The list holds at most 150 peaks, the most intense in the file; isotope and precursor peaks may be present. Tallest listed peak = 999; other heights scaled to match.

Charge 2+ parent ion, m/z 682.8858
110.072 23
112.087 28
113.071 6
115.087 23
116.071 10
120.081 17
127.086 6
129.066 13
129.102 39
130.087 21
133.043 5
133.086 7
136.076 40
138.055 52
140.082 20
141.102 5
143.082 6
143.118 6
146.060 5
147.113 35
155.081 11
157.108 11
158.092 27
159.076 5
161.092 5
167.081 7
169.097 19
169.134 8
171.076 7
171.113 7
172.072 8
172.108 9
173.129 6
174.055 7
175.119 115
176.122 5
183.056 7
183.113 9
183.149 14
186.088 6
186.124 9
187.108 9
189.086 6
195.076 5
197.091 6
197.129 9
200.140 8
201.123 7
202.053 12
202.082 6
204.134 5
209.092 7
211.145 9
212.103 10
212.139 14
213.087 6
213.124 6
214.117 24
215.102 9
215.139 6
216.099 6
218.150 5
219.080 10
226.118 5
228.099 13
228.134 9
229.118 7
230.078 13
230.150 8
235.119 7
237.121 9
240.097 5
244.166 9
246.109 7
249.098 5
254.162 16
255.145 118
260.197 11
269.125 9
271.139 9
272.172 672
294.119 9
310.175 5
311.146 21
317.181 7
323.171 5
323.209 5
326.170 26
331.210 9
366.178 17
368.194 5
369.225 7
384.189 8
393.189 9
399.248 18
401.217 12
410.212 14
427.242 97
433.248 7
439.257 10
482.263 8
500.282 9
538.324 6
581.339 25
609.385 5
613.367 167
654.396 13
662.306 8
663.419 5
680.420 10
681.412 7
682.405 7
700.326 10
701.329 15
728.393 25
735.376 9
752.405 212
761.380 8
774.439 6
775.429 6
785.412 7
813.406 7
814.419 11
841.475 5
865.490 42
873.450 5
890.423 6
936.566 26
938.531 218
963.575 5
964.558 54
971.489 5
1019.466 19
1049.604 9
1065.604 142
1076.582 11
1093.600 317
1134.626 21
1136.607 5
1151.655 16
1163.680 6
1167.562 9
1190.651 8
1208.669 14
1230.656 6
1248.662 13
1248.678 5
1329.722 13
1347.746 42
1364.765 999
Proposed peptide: VNGRPLDLVEPR (0.99)
Mods: none
Molecular formula: C59H101N19O18
Calculated monoisotopic mass: 1363.7572 Da
Precursor mass error: -0.1 ppm
Explained intensity: 77%
Backbone bonds with an ion: 10 of 11
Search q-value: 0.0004
Matched peaks: 175.119 is y1 +R, 272.172 is y2 +P, 401.217 is y3 +E, 500.282 is y4 +V, 613.367 is y5 +L, 728.393 is y6 +D, 841.475 is y7 +L, 938.531 is y8 +P, 1151.655 is y10 +GR, 214.117 is b2 +VN, 271.139 is b3 +G, 427.242 is b4 +R, 752.405 is b7 +PLD, 865.490 is b8 +L, 433.248 is b8 2+, 964.558 is b9 +V, 1093.600 is b10 +E, 1190.651 is b11 +P, 157.108 is y1-H2O, 158.092 is y1-NH3, 254.162 is y2-H2O, 255.145 is y2-NH3, 384.189 is y3-NH3, 1134.626 is y10-NH3, 1248.662 is y11-NH3, 197.091 is b2-NH3, 410.212 is b4-NH3, 735.376 is b7-NH3, 368.194 is b7-NH3 2+, 1076.582 is b10-NH3, 186.124 is a2, 399.248 is a4, 936.566 is a9, 1065.604 is a10, 1364.765 is precursor, 172.072 is internal-NG, 183.149 is internal-PL-CO, 201.123 is internal-LD-CO, 211.145 is internal-PL, 229.118 is internal-LD, 326.170 is internal-PLD, 439.257 is internal-PLDL, 538.324 is internal-PLDLV, 112.087 is R-NH3 immonium, 176.122 is y1 M+1

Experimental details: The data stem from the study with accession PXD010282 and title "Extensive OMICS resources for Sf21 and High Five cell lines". The study's record names Spodoptera frugiperda and Trichoplusia ni. Sample details: strain: Sf21; material: cells; extract: tryptic peptides, high pH reversed-phase prefractionated; method: MaxQuant Andromeda peak list, HCD FTMS. Digested with trypsin. These are deconvoluted peaks, so an ion of higher charge, the precursor included, can appear at its 1+ m/z.